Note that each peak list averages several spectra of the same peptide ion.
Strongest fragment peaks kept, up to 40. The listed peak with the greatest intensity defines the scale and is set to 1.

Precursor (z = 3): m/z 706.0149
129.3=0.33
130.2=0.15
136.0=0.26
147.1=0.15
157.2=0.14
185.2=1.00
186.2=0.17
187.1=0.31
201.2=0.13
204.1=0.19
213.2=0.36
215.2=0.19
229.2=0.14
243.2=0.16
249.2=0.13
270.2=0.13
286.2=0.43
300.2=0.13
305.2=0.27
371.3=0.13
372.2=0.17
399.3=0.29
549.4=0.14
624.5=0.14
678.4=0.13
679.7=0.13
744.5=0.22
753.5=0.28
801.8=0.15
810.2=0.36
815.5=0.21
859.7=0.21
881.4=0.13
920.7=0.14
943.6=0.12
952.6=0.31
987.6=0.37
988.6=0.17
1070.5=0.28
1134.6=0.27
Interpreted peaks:
147.1,y1
204.1,y2
305.2,y3
549.4,y5
678.4,y6
815.5,y7
987.6,y9
1134.6,y10
624.5,y11²⁺
753.5,y13²⁺
810.2,y14²⁺
859.7,y15²⁺
952.6,y17²⁺
213.2,b2
270.2,b3
399.3,b4
744.5,y13-H2O²⁺
943.6,y17-H2O²⁺
185.2,a2
988.6,y9 isotope
Peptide: VLGEVIEEIM(ox)GDHEMLTGK, probability 99%
Modifications: oxidation on M10 | Calculated mass: 2115.0228 Da | Bonds covered: 14 of 18 | Order not shown by the fragments: V1-L2, G11-D12, M15-L16

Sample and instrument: The sample is from Zea mays. Fragment ions were generated by HCD. Fragments were measured at unit resolution, so match them within 0.5 m/z.